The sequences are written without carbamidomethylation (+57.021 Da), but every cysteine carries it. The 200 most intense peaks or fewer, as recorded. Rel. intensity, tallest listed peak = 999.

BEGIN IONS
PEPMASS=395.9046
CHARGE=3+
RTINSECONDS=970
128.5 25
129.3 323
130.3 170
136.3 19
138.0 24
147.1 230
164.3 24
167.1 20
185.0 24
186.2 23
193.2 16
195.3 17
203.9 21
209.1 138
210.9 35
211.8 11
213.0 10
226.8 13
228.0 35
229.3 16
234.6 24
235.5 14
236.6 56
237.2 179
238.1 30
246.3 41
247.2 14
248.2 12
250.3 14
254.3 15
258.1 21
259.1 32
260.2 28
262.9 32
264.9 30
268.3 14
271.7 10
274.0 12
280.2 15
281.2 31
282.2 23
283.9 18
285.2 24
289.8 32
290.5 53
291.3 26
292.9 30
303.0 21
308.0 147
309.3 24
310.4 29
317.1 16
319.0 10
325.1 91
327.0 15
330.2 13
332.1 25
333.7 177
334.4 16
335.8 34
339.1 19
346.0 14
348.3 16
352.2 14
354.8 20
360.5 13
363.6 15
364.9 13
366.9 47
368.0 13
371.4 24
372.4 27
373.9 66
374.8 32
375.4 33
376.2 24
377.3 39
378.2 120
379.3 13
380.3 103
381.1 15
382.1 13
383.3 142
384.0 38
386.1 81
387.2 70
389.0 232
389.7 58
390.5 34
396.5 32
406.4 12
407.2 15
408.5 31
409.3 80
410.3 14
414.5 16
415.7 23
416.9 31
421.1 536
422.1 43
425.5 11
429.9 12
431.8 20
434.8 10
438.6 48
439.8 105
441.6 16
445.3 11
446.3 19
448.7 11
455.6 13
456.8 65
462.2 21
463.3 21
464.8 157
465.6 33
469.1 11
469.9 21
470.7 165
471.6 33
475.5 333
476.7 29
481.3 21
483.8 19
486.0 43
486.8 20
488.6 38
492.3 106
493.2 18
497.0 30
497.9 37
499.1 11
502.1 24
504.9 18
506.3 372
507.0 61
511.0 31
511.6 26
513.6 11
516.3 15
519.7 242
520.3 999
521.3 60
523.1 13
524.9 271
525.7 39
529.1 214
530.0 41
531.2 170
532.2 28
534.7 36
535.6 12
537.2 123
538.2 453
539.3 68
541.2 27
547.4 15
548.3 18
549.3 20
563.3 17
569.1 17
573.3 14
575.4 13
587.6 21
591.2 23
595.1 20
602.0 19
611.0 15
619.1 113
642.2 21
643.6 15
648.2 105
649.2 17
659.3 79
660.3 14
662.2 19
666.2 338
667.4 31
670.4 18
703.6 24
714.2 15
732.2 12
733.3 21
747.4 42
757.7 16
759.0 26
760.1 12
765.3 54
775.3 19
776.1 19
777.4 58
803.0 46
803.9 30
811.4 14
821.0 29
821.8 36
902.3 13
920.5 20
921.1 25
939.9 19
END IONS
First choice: HVAIVKEYVK 99%
Modifications: none; Intensity explained: 45%; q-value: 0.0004; From protein: Aconitate hydratase (C8U37_101223, A0A2T5IRD3); Organism: Trichococcus patagoniensis; Precursor neutral mass: 1184.692 Da; Residues whose order the peaks leave open: none
Fragment annotation: 520.3 (b9++ or b5), 421.1 (b4), 538.2 (y4), 666.2 (y5), 475.5 (y8++), 524.9 (y9++), 389.0 (b7++), 147.1 (y1), 237.2 (b2), 333.7 (y5++), 470.7 (b8++), 308.0 (b3), 383.3 (y6++), 209.1 (a2), 648.2 (b6), 439.8 (y7++), 380.3 (b7-H2O++), 409.3 (y3), 539.3 (y4 isotope), 777.4 (b7), 765.3 (y6), 422.1 (b4 isotope), 667.4 (y5 isotope), 649.2 (b6 isotope), 410.3 (y3 isotope)

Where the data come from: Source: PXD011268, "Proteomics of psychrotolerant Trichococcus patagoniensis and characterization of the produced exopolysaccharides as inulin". Species sampled: Trichococcus patagoniensis. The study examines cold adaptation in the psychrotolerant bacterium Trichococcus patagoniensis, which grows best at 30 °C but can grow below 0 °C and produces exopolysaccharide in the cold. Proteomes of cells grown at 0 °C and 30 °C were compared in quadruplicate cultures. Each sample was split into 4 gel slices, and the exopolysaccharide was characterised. The sample: strain: DSM 18806T; material: cells; treatment: growth at 30 °C; extract: French press lysate, in-gel tryptic digest; fraction: gel slice a. Protease used: trypsin. Instrument used: LTQ Orbitrap. Fragmentation used: CID. Fragments were measured at unit resolution, so match them within 0.5 m/z.